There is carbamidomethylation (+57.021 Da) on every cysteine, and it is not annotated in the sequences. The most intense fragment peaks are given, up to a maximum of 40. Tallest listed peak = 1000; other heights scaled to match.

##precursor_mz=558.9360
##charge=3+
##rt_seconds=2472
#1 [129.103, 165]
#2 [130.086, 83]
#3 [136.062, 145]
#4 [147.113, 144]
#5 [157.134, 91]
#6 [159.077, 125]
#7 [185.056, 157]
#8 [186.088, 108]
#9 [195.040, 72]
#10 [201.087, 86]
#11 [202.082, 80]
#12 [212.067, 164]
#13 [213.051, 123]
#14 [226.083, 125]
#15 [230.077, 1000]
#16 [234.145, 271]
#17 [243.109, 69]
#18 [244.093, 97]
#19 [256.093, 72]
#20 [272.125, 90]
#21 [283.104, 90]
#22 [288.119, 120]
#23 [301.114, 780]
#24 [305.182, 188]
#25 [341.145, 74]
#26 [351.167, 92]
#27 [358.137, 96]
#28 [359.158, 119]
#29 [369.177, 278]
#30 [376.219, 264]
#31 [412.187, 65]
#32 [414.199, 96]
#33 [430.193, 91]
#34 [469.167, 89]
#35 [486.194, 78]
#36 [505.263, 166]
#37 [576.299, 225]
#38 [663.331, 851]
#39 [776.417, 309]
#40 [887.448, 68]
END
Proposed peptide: DNAIGDANQLSAEAASK (firm)
Mods: none; Molecular formula: C67H111N21O29; Calculated mass: 1673.7857 Da; Error: +0.3 ppm; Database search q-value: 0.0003; Residues the ladder does not order: D1-N2, G5-Q9
Fragment matches:
| m/z | ion |
|---|---|
| 129.103 | y1-H2O |
| 130.086 | y1-NH3 |
| 147.113 | y1 |
| 159.077 | internal SA |
| 186.088 | internal NA |
| 201.087 | internal AE |
| 202.082 | a2 |
| 212.067 | b2-H2O |
| 213.051 | b2-NH3 |
| 230.077 | b2 |
| 234.145 | y2 |
| 243.109 | internal NQ |
| 244.093 | internal GDA |
| 272.125 | internal AEA |
| 283.104 | b3-H2O |
| 288.119 | internal SAE |
| 301.114 | b3 |
| 305.182 | y3 |
| 358.137 | internal GDAN |
| 359.158 | internal SAEA |
| 376.219 | y4 |
| 414.199 | b4 |
| 505.263 | y5 |
| 576.299 | y6 |
| 663.331 | y7 |
| 776.417 | y8 |
| 887.448 | y9-NH3 |

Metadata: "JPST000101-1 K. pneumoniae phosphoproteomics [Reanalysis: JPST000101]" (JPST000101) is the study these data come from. organism=Klebsiella pneumoniae. Digested with trypsin. Measurements were performed with TripleTOF 5600 as the instrument.